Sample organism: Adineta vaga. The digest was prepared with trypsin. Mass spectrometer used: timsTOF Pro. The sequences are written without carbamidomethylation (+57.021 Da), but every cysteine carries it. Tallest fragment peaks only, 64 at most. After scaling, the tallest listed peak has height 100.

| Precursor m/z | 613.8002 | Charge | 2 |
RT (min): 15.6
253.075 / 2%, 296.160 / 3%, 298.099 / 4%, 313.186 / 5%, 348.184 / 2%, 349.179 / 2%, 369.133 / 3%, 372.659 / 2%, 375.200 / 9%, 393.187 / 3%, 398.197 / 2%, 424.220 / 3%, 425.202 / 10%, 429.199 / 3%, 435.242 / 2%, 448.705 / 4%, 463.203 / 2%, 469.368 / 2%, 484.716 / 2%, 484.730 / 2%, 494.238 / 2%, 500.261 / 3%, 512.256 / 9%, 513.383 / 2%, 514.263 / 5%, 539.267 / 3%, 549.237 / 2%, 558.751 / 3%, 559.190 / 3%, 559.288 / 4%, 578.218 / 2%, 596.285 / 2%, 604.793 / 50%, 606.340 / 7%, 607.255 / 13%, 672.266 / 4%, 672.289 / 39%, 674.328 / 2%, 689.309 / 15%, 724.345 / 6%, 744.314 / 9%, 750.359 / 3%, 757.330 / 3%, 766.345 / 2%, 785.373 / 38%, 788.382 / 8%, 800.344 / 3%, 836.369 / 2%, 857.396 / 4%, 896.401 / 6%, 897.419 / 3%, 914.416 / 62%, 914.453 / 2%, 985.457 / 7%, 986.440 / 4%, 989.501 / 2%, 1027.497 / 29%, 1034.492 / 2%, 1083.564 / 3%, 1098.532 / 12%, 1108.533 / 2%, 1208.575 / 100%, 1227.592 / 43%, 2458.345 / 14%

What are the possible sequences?
1. QAIELCHAER, 0.99

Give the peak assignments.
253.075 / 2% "?", 296.160 / 3% "b3-NH3", 298.099 / 4% "?", 313.186 / 5% "b3", 348.184 / 2% "?", 349.179 / 2% "?", 369.133 / 3% "int CHA", 372.659 / 2% "?", 375.200 / 9% "y3", 393.187 / 3% "y6++", 398.197 / 2% "?", 424.220 / 3% "b4-H2O", 425.202 / 10% "b4-NH3", 429.199 / 3% "?", 435.242 / 2% "?", 448.705 / 4% "y7-H2O++", 463.203 / 2% "?", 469.368 / 2% "?", 484.716 / 2% "?", 484.730 / 2% "?", 494.238 / 2% "?", 500.261 / 3% "?", 512.256 / 9% "y4", 513.383 / 2% "?", 514.263 / 5% "?", 539.267 / 3% "?", 549.237 / 2% "?", 558.751 / 3% "?", 559.190 / 3% "?", 559.288 / 4% "?", 578.218 / 2% "?", 596.285 / 2% "?", 604.793 / 50% "prec-H2O++", 606.340 / 7% "?", 607.255 / 13% "?", 672.266 / 4% "?", 672.289 / 39% "y5", 674.328 / 2% "?", 689.309 / 15% "?", 724.345 / 6% "?", 744.314 / 9% "?", 750.359 / 3% "?", 757.330 / 3% "?", 766.345 / 2% "?", 785.373 / 38% "y6", 788.382 / 8% "?", 800.344 / 3% "?", 836.369 / 2% "?", 857.396 / 4% "?", 896.401 / 6% "y7-H2O", 897.419 / 3% "?", 914.416 / 62% "y7", 914.453 / 2% "?", 985.457 / 7% "?", 986.440 / 4% "?", 989.501 / 2% "?", 1027.497 / 29% "y8", 1034.492 / 2% "?", 1083.564 / 3% "?", 1098.532 / 12% "y9", 1108.533 / 2% "?", 1208.575 / 100% "?", 1227.592 / 43% "?", 2458.345 / 14% "?"